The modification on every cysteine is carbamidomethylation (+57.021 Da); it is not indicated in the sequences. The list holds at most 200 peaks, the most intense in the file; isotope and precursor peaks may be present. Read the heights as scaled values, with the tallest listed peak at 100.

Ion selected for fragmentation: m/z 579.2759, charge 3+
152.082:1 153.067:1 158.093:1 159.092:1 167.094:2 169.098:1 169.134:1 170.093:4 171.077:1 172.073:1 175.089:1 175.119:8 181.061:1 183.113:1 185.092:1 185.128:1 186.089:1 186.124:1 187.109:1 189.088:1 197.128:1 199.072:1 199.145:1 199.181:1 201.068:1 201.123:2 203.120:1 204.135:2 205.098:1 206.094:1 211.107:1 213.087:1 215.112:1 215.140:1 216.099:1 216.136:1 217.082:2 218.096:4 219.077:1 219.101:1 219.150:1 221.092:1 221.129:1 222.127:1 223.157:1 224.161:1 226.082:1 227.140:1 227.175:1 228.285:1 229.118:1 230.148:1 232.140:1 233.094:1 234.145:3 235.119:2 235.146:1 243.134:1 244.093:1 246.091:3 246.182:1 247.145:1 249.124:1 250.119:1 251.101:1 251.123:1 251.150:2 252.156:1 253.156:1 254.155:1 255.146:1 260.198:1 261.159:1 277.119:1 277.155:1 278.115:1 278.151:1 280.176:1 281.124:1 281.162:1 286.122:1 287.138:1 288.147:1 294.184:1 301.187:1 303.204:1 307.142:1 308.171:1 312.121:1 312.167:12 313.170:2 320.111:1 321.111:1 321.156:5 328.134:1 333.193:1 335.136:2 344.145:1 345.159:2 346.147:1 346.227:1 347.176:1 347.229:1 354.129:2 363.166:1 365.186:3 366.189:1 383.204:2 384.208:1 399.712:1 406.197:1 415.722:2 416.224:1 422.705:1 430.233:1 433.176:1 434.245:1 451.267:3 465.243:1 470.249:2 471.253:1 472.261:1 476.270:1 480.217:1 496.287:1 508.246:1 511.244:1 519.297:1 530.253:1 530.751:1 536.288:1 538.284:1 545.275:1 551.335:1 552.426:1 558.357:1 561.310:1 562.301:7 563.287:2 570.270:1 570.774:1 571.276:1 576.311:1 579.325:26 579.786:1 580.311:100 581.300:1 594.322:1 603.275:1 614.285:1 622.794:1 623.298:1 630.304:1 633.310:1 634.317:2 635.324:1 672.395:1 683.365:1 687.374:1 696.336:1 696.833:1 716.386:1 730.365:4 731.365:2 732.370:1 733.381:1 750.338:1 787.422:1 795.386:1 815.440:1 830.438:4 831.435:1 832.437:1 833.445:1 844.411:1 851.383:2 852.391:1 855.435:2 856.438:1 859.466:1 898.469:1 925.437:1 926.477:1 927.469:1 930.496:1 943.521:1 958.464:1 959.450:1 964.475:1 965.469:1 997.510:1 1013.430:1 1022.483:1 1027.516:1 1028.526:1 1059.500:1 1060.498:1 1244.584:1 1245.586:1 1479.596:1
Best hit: NMVFGQTNNPYHTGR
Confidence: very likely
Intensity explained: 13%
Peak labels: 175.119 = y1; 232.140 = y2; 333.193 = y3; 470.249 = y4; 633.310 = y5; 730.365 = y6; 844.411 = y7; 422.705 = y7^2; 958.464 = y8; 1059.500 = y9; 530.253 = y9^2; 1244.584 = y11; 622.794 = y11^2; 696.336 = y12^2; 246.091 = b2; 345.159 = b3; 158.093 = y1-17; 215.112 = y2-17; 614.285 = y11-17^2; 328.134 = b3-17; 218.096 = a2; 287.138 = int. GQT; 219.101 = a2+i; 471.253 = y4+i; 530.751 = y9^2+i; 623.298 = y11^2+i; 696.833 = y12^2+i; 731.365 = y6+i; 732.370 = y6+2i; 1060.498 = y9+i; 1245.586 = y11+i

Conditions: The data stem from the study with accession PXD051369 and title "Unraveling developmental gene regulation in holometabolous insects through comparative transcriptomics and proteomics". The sample was prepared from Bombyx mori. Enzyme: trypsin. The spectra come from Orbitrap Exploris 480, and fragmentation was by HCD.